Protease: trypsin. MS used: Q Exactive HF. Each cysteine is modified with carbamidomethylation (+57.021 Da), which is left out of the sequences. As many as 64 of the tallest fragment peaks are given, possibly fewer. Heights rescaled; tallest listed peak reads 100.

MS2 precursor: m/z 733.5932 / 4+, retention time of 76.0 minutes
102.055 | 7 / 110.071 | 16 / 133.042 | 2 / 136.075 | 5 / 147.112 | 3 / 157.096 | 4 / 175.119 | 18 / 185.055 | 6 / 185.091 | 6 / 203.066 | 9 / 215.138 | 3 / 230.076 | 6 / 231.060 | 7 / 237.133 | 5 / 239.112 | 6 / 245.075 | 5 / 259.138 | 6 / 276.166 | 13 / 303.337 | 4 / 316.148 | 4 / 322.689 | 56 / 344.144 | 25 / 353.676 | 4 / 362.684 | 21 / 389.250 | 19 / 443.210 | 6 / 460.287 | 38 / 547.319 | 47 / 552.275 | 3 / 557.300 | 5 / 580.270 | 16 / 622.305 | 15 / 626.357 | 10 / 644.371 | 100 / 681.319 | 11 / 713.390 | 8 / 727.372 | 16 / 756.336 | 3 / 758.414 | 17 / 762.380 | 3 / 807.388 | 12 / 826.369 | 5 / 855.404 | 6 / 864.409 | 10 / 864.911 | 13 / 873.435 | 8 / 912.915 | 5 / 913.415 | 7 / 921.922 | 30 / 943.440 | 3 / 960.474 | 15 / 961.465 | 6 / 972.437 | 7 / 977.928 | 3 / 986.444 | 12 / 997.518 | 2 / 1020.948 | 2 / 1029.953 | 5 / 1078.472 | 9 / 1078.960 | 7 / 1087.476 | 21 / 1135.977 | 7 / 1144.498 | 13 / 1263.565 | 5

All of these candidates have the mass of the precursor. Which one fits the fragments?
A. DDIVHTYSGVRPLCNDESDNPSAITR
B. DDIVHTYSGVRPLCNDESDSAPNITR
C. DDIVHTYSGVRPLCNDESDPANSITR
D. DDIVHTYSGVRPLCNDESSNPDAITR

DDIVHTYSGVRPLCNDESDNPSAITR (A). Looking at matched b and y ions, we get 24 for A, 19 for B, 19 for C and 18 for D.

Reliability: 0.99
Peaks accounted for:
| m/z | ion |
|---|---|
| 102.055 | imm. E |
| 110.071 | imm. H |
| 133.042 | imm. C(cam) |
| 136.075 | imm. Y |
| 157.096 | int. GV |
| 175.119 | y1 |
| 185.091 | int. PS |
| 203.066 | a2 |
| 215.138 | int. IT |
| 230.076 | int. ND |
| 231.060 | b2 |
| 237.133 | int. VH |
| 239.112 | int. HT |
| 245.075 | int. DE |
| 259.138 | y2-NH3 |
| 276.166 | y2 |
| 316.148 | a3 |
| 322.689 | y6++ |
| 344.144 | b3 |
| 389.250 | y3 |
| 443.210 | b4 |
| 460.287 | y4 |
| 547.319 | y5 |
| 552.275 | a5 |
| 580.270 | b5 |
| 622.305 | b11++ |
| 626.357 | y6-H2O |
| 644.371 | y6 |
| 681.319 | b6 |
| 727.372 | b13++ |
| 758.414 | y7 |
| 807.388 | b14++ |
| 826.369 | b7-H2O |
| 855.404 | b15-H2O++ |
| 864.409 | b15++ |
| 864.911 | b15++ isotope |
| 873.435 | y8 |
| 912.915 | b16-H2O++ |
| 913.415 | b16-H2O++ isotope |
| 921.922 | b16++ |
| 943.440 | y9-NH3 |
| 960.474 | y9 |
| 977.928 | b17-NH3++ |
| 986.444 | b17++ |
| 1020.948 | b18-H2O++ |
| 1029.953 | b18++ |
| 1078.472 | b19-H2O++ |
| 1078.960 | b19-NH3++ |
| 1087.476 | b19++ |
| 1135.977 | b20-NH3++ |
| 1144.498 | b20++ |